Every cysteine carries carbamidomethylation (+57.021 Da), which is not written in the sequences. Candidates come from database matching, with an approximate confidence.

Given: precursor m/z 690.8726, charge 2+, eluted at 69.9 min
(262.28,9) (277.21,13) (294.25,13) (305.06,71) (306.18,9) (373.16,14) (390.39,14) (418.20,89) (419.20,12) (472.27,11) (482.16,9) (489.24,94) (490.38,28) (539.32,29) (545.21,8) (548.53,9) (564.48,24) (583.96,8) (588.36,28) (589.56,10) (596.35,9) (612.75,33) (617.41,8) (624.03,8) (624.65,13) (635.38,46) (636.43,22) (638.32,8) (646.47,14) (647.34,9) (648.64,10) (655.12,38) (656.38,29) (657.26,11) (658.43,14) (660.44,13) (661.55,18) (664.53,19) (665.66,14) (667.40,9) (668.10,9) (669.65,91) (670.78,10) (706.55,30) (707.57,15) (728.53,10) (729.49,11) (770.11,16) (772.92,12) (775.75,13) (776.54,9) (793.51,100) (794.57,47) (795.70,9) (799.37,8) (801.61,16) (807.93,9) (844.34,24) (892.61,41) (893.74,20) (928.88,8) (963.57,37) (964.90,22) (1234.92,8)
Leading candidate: (+43.01)-NFIAVSAANRFK - 85%
Calculated monoisotopic mass: 1379.7310 Da; Precursor mass error: -0.2 ppm; Matched intensity: 57%; Bond coverage: 9 of 11; Source protein: Myosin light chain kinase 2, skeletal/cardiac muscle (MYLK2, Q9H1R3); Location: 572-583; Stretches of unproven order: N9-R10, F11-K12
Fragment matches: 277.21 [a2 or y2-NH3]; 294.25 [y2]; 305.06 [b2]; 418.20 [b3]; 419.20 [b3 iso1]; 472.27 [b4-NH3]; 489.24 [b4]; 490.38 [b4 iso1]; 564.48 [y4]; 588.36 [b5]; 612.75 [y11++]; 617.41 [y5-H2O]; 635.38 [y5]; 636.43 [y5 iso1]; 658.43 [b6-NH3]; 706.55 [y6]; 707.57 [y6 iso1]; 729.49 [b7-NH3]; 793.51 [y7]; 794.57 [y7 iso1]; 799.37 [b8-H2O]; 892.61 [y8]; 893.74 [y8 iso1]; 963.57 [y9]

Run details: This sample is of Homo sapiens origin. Recorded for this sample: strain: 38HK (HPV38 E6/E7-transformed keratinocytes); material: nuclear protein extract; extract: tandem affinity purification (IgG then calmodulin). The protease here was trypsin. The instrument was LTQ Orbitrap Elite, and the fragmentation method was CID. The fragment scans are low resolution (about ±0.5 m/z).